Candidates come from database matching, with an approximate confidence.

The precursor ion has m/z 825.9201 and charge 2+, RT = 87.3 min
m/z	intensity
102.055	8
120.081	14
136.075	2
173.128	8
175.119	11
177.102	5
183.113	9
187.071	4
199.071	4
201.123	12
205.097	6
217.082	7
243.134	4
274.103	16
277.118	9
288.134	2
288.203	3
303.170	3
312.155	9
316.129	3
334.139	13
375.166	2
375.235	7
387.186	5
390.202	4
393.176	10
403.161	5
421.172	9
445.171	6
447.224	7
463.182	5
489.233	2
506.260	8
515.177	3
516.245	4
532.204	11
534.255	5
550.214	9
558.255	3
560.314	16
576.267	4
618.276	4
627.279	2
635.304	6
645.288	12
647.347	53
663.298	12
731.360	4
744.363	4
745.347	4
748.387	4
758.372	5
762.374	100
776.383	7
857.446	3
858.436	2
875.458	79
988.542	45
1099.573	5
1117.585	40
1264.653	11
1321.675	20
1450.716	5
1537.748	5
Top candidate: ISEGFELLN(deam)SGQSIR, high, 99%
Molecular formula: C71H115N19O26
Theoretical neutral mass: 1649.8261 Da
Error: -0.3 ppm
Explained intensity: 90%
Backbone bonds with an ion: 13 of 14
Protein's organism: Homo sapiens
Observed mass: 1649.826 Da
Peaks accounted for: y1 = 175.119; y2 = 288.203; y3 = 375.235; y5 = 560.314; y6 = 647.347; y7 = 762.374; y8 = 875.458; y9 = 988.542; y10 = 1117.585; y11 = 1264.653; y12 = 1321.675; y13 = 1450.716; y14 = 1537.748; b2 = 201.123; b4 = 387.186; b5 = 534.255; b6 = 663.298; b7 = 776.383; y7-H2O = 744.363; y7-NH3 = 745.347; y8-H2O = 857.446; y8-NH3 = 858.436; y10-H2O = 1099.573; b2-H2O = 183.113; b3-H2O = 312.155; b5-H2O = 516.245; b6-H2O = 645.288; b7-H2O = 758.372; a2 = 173.128; a5 = 506.260; a6 = 635.304; a7 = 748.387; internal-GF-CO = 177.102; internal-EG = 187.071; internal-SE-H2O = 199.071; internal-GF = 205.097; internal-SE = 217.082; internal-EL = 243.134; internal-SEG = 274.103; internal-FE = 277.118; internal-EGF-H2O = 316.129; internal-EGF = 334.139; internal-FEL = 390.202; internal-SEGF = 421.172; internal-GFEL = 447.224; internal-EGFE = 463.182; imm(E) = 102.055; imm(F) = 120.081

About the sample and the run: The sample originates from Homo sapiens. Experimental condition: material: saliva; clinical group: healthy; fraction: 7. The proteins had been digested by trypsin. Fragmentation: HCD.